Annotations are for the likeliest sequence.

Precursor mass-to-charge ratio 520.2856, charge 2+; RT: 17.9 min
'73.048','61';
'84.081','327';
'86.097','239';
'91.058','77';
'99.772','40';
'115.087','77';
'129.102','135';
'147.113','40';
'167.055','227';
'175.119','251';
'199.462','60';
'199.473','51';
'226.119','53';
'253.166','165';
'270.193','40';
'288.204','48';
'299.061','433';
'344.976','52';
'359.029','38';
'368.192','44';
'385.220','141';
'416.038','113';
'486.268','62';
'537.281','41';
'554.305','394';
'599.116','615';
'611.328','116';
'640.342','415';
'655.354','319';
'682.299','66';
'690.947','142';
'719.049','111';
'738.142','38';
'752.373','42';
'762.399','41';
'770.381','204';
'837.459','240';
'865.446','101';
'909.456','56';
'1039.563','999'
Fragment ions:
| m/z | ion |
|---|---|
| 175.119 | y(1) +R |
| 554.305 | y(5) |
| 655.354 | y(6) +T |
| 770.381 | y(7) +D |
| 270.193 | b(2) +LR |
| 385.220 | b(3) +D |
| 486.268 | b(4) +T |
| 640.342 | b(6) +PG |
| 865.446 | b(8) +PQ |
| 537.281 | y(5)-NH3 |
| 752.373 | y(7)-H2O |
| 909.456 | y(8)-NH3 |
| 253.166 | b(2)-NH3 |
| 368.192 | b(3)-NH3 |
| 837.459 | a(8) |
| 1039.563 | precursor |
| 86.097 | Imm-L/I |
Possible sequences:
* LRDTPGPQR (99%)
Modified residues: none
Formula: C43H74N16O14
Theoretical neutral mass: 1038.5570 Da
Precursor error: -0.4 ppm
Cleavages seen: 5 of 8
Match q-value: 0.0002
Neutral mass: 1038.557 Da

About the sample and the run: The sample was prepared from Schistosoma mansoni. Sample details: material: esophageal fragment; time: adult, 45 days after mouse infection. Protease used: trypsin.